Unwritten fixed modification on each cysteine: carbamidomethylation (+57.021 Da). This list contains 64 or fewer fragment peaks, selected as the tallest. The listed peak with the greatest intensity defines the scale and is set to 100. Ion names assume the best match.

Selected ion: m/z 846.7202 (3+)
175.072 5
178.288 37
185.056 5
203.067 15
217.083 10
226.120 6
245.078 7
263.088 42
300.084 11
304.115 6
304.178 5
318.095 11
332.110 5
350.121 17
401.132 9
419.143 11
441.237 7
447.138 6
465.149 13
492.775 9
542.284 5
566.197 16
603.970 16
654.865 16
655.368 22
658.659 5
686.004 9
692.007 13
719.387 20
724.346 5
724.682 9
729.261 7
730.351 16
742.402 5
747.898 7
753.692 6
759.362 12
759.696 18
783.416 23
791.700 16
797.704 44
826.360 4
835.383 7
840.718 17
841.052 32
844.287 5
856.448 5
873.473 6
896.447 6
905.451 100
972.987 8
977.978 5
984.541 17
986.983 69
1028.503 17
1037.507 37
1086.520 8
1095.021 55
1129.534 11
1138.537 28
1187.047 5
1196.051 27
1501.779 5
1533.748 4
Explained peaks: -
Potential peptides: no reliable match
Measured neutral mass: 2537.139 Da

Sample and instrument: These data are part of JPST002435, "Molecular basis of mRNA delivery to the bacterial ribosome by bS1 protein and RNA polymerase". Organism of origin: Escherichia coli. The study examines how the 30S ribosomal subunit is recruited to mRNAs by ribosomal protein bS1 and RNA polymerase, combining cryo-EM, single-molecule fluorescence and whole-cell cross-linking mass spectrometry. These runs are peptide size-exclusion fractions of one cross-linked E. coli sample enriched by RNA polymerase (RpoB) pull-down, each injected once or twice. Conditions of this sample: fraction: peptide SEC fraction 9. Proteolytic enzyme: trypsin. Instrument: Orbitrap Fusion Lumos; fragmentation: HCD.